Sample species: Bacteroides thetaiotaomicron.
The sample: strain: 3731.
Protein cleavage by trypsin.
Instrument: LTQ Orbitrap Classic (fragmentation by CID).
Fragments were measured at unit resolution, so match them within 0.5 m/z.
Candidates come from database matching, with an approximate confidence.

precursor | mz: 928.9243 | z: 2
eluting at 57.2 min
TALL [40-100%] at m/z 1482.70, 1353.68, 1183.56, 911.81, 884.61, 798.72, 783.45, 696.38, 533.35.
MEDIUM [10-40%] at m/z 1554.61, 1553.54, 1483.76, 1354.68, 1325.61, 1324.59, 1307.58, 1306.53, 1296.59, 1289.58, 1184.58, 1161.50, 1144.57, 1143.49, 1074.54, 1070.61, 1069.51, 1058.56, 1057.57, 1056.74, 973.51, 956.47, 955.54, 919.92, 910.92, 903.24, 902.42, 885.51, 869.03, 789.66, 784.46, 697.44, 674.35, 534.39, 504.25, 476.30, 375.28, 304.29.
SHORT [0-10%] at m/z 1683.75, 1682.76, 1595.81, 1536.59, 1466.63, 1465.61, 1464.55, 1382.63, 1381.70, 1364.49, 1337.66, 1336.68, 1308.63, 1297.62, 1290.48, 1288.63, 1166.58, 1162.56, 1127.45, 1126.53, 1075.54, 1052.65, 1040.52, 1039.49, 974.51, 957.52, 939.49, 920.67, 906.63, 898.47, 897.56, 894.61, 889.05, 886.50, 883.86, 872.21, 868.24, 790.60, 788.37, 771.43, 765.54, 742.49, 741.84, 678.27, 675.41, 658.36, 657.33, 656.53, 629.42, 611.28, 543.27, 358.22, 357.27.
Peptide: NFIEGLNNATSYGGDER
Match probability: 99%
Mods: none | Formula: C78H117N23O30 | Neutral mass: 1855.834 Da | Residues whose order the peaks leave open: G14-D15
What each peak is:
y2+ 304.29
b3-H2O+ 357.27
b3+ 375.28
y4+ 476.30
b4+ 504.25
y5+ 533.35
y5+ M+1 534.39
b5-H2O+ 543.27
b6-H2O+ 656.53
b6-NH3+ 657.33
b6-NH3+ M+1 658.36
b6+ 674.35
b6+ M+1 675.41
y6-H2O+ 678.27
y6+ 696.38
y6+ M+1 697.44
y14++ 741.84
b7-NH3+ 771.43
y7+ 783.45
y7+ M+1 784.46
b7+ 788.37
y15++ 798.72
y16++ 872.21
y8+ 884.61
y8+ M+1 885.51
b8+ 902.42
b8+ M+1 903.24
precursor-H2O++ 919.92
y9+ 955.54
b9+ 973.51
b9+ M+1 974.51
b10-NH3+ 1057.57
b10-NH3+ M+1 1058.56
y10+ 1069.51
y10+ M+1 1070.61
b10+ 1074.54
b10+ M+1 1075.54
b11-NH3+ 1144.57
b11+ 1161.50
b11+ M+1 1162.56
y11-NH3+ 1166.58
y11+ 1183.56
y11+ M+1 1184.58
y12+ 1296.59
y12+ M+1 1297.62
b12-NH3+ 1307.58
b12-NH3+ M+1 1308.63
b12+ 1324.59
b12+ M+1 1325.61
y13-NH3+ 1336.68
y13-NH3+ M+1 1337.66
y13+ 1353.68
y13+ M+1 1354.68
b13+ 1381.70
b13+ M+1 1382.63
y14-NH3+ 1465.61
y14-NH3+ M+1 1466.63
y14+ 1482.70
y14+ M+1 1483.76
y15+ 1595.81
b16+ 1682.76
b16+ M+1 1683.75